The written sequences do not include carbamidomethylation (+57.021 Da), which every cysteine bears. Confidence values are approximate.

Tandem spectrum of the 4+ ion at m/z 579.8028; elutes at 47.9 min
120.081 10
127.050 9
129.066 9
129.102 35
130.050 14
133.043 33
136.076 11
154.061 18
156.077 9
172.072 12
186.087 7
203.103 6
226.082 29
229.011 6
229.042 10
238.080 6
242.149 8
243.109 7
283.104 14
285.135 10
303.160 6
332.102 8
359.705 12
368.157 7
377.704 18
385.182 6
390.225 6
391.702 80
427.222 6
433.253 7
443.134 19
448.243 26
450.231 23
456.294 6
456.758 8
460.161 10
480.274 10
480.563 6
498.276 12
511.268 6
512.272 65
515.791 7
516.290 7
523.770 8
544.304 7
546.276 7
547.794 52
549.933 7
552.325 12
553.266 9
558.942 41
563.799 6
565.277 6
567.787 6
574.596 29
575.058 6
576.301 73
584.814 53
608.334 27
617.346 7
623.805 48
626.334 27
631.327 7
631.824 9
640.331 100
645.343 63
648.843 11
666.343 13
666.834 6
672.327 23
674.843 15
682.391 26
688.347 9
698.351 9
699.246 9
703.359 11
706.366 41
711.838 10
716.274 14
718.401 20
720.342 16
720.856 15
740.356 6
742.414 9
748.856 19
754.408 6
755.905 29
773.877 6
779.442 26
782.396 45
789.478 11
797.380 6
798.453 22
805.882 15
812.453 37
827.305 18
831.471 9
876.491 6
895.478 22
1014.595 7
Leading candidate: KYSTLHTQSAEPPPPPEPARI (90%)
PTMs: none; Formula: C104H162N28O32; Explained intensity: 14%; Backbone bonds with an ion: 7 of 20; From protein: CD99 antigen-like protein 2 (CD99L2, Q8TCZ2); Organism: Homo sapiens; Order not fixed by the main ion series: K1-S9, A10-E11, P16-E17, P18-I21
Fragment annotation: {"y4": 456.294, "y6": 682.391, "y7": 779.442, "y7++": 390.225, "y8": 876.491, "b9++": 523.770, "b11++": 623.805, "b12++": 672.327, "b13++": 720.856, "b5-NH3": 576.301, "Imm-Y": 136.076}

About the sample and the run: The origin of the sample is Homo sapiens. Conditions of this sample: material: frontal cortex; clinical group: Alzheimer's disease. Protease: Lys-N. Fragmentation: HCD; instrument: Orbitrap Eclipse.